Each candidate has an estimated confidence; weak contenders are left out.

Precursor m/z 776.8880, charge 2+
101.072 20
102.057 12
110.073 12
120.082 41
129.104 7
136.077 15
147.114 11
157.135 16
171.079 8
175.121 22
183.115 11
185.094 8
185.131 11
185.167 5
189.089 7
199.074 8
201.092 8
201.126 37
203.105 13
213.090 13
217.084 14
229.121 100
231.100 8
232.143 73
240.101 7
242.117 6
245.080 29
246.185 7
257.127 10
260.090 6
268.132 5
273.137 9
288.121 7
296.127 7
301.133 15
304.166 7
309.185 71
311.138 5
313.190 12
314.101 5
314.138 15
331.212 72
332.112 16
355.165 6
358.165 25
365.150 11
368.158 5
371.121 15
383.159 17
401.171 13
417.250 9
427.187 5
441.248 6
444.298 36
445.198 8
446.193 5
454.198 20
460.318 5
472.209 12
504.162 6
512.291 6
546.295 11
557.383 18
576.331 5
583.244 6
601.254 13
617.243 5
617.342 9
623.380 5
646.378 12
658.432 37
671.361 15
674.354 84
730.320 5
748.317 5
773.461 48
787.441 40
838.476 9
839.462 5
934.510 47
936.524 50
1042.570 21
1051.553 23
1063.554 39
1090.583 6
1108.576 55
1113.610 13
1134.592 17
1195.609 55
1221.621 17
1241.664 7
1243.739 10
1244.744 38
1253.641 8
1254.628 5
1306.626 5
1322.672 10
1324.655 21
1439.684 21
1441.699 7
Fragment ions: b2 = 229.121 | y2 = 232.143 | y3 = 331.212 | y11 = 1195.609 | y10 = 1108.576 | y8 = 936.524 | y7 = 773.461 | a2 = 201.126 | y6 = 658.432 | y4 = 444.298 | internal DE = 245.080 | b3 = 358.165 | y9 = 1051.553 | y1 = 175.121 | y12 = 1324.655 | y13 = 1439.684 | y5 = 557.383 | internal DES = 332.112 | Y immonium = 136.077 | internal ES = 217.084 | E immonium = 102.057 | internal ES-H2O = 199.074 | b4 = 445.198 | internal ES-CO = 189.089 | internal SGD = 260.090 | internal DES-H2O = 314.101 | b4-H2O = 427.187 | b6 = 617.243
Leading candidate: IDESGDYDTLIVGR
Certainty: 99%
Modified residues: none
Chemical formula: C66H105N17O26
Precursor mass error: +12.7 ppm
Matched intensity: 45%
Organism: Leuconostoc gelidum
Neutral mass: 1551.761 Da
Order taken from the database: none
Probably co-isolated: ALQQAGFTNYTIVK (2+, m/z 777.43): y1 = 147.114 | b2 = 185.131 | y2 = 246.185 | b3 = 313.190 | b4 = 441.248 | y4 = 460.318 | b5 = 512.291 | y5 = 623.380 | y7 = 838.476 | y9 = 1042.570 | y10 = 1113.610 | y11 = 1241.664

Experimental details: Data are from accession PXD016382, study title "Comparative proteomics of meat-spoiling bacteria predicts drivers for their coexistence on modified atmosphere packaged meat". Experimental condition: material: bacterial cells; medium: meat simulation medium; time: exponential growth phase. Enzymatic digestion was performed using trypsin. Acquisition details: instrument Q Exactive HF-X, fragmentation HCD.